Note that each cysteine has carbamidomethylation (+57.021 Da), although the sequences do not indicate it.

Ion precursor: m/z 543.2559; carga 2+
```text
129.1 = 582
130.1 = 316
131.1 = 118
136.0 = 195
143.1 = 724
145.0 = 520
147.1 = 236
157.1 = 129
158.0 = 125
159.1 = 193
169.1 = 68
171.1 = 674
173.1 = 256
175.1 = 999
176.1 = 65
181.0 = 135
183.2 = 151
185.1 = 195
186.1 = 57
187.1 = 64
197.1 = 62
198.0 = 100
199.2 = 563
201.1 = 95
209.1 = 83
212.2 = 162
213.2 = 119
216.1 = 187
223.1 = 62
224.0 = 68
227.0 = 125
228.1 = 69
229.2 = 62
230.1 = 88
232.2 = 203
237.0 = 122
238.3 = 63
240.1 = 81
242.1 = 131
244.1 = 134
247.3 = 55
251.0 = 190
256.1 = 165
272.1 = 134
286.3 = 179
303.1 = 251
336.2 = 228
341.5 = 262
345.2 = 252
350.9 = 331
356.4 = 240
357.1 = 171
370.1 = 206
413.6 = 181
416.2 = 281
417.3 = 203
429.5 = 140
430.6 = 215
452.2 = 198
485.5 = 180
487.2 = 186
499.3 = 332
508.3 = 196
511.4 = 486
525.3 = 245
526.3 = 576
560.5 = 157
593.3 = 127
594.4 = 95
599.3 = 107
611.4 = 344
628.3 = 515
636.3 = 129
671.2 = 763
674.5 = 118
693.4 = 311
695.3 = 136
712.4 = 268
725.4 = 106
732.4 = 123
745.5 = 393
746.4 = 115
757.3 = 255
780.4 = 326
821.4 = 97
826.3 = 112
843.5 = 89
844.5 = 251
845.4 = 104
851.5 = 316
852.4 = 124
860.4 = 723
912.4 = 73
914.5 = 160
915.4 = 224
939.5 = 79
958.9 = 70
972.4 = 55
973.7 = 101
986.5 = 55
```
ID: GLASGTM(ox)YNR
Confidence in the match: 99%
Modifications: oxidation on M7 | Molecular formula: C44H72N14O16S | Calculated mass: 1084.4971 Da | Error: +0.1 ppm | Intensity explained: 22% | Cleavages seen: 7 of 9 | Source protein: Acyl-CoA thioesterase (MSMEI_3723, I7G3N4) | Residues: 255-264 | Species: Mycolicibacterium smegmatis | Neutral mass: 1084.497 Da
Peak assignments:
y1 175.1
y3 452.2
y4 599.3
y5++ 350.9
y6 757.3
y7 844.5
y8 915.4
b2 171.1
b3 242.1
b6 487.2
y1-H2O 157.1
y2-NH3 272.1
b3-H2O 224.0
a2 143.1
imm(Y) 136.0
y7 M+1 845.4

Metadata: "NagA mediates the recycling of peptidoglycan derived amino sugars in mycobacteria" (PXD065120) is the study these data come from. Sample from Mycolicibacterium smegmatis. Recorded for this sample: material: whole cells; medium: Middlebrook 7H9; time: mid-exponential phase (OD600 0.8); genotype: wild type. Protease used: trypsin. The mass spectrometer was Orbitrap Fusion. Expect fragment mass errors of up to 0.5 m/z.